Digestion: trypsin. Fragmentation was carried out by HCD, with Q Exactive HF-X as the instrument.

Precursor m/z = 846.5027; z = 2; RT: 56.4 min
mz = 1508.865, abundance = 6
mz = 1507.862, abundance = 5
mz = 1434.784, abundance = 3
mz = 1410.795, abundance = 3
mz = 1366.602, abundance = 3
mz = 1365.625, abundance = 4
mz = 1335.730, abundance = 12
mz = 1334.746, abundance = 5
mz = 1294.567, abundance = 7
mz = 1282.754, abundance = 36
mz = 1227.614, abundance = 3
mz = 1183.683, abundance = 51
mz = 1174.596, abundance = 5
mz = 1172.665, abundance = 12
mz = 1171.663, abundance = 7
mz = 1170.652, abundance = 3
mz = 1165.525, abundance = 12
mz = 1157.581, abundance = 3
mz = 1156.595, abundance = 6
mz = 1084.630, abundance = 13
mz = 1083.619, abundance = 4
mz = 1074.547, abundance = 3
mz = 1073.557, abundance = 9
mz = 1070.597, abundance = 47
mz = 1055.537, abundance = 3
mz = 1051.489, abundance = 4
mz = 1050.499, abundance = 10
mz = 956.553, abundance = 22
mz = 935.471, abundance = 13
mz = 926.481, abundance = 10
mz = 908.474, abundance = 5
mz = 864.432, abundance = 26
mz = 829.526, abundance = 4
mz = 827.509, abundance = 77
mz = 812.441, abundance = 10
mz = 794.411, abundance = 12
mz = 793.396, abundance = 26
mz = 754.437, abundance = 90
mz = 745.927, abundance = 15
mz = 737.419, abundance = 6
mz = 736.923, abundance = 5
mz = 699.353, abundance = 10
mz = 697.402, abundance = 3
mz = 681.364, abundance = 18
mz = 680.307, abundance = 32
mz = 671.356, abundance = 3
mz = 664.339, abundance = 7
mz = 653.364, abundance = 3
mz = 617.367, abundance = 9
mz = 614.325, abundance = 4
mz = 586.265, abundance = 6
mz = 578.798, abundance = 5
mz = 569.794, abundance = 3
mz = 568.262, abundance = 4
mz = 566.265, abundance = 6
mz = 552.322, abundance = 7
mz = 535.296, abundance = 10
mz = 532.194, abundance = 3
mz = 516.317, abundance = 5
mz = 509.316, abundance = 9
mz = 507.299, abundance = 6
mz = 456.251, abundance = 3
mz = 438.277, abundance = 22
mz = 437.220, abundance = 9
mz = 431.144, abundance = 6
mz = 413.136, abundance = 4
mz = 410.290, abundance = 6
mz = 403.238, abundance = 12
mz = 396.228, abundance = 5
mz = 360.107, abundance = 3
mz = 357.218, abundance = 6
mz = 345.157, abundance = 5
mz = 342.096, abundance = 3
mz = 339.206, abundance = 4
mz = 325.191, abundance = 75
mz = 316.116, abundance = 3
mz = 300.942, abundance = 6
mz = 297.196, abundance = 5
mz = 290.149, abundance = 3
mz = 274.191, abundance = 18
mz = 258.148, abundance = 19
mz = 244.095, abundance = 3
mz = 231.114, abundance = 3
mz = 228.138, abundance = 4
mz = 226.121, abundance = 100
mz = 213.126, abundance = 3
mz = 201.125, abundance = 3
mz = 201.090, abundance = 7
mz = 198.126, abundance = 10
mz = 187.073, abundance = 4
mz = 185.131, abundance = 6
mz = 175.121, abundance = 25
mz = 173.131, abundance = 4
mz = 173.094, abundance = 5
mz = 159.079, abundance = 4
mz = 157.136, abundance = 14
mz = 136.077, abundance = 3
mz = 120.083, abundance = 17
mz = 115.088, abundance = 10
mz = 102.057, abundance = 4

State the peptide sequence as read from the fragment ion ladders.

The neutral mass of the precursor (m/z 846.5027, 2+) is 1690.991 Da.

y series | from C-terminus | start H2O + H+ (19.018):
y1 175.121: +156.103 = R
y2 274.191: +99.070 = V
y3 403.238: +129.047 = E
y4 516.317: +113.079 = L/I
y5 617.367: +101.050 = T
y7 827.509: +210.142 = possibly L/I + P (order not shown)
y8 956.553: +129.044 = E
y9 1070.597: +114.044 = N
y10 1183.683: +113.086 = L/I
y11 1282.754: +99.071 = V
y13 1507.862: +225.108 = possibly P + Q (order not shown)
Last y ion to whole peptide (MH+): 184.14 = possibly A + L/I (order not shown)

From the N-terminus, the b series, with one proton (1.007) as its origin:
b2 185.131: +184.124 = possibly A + L/I (order not shown)
b? 509.316: +324.185 = a gap of unknown composition

Result: [gap 184.124][gap 225.108]VLNE[gap 210.142]TLEVR, incomplete where a mass is shown. Each L may be isoleucine.

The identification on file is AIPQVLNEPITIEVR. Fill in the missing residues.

Gap 184.124 -> AI (184.121)
Gap 225.108 -> PQ (225.111)
Gap 210.142 -> PI (210.137)
Whole peptide: calculated 1690.962 Da, measured 1690.991.

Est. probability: 99%
Labelled peaks: y13 2+ 754.437, y7 827.509, internal PQV 325.191, y10 1183.683, y9 1070.597, y11 1282.754, y1 175.121, internal IPQV 438.277, y8 956.553, y2 274.191, internal PQVLNE 681.364, y13-NH3 2+ 745.927, a2 157.136, y3 403.238, b5 509.316, y5 617.367, internal PQVLN 552.322, y13 isotope 1508.865, b2 185.131, y13 1507.862, y4 516.317, Imm-E 102.057, internal IPQ 339.206, y12-NH3 2+ 697.402, internal VLNE 456.251
Further peaks fit a co-eluting peptide: EGVYHIINFTAEDDAAINEFDR/3 at m/z 847.07, with b2 187.073, y2 290.149, y3 437.220, y4 566.265, y5 680.307, b6 699.353, y6 793.396, b7 812.441, y7 864.432, b8 926.481, y8 935.471, y9 1050.499, b9 1073.557, y10 1165.525, b10 1174.596, y11 1294.567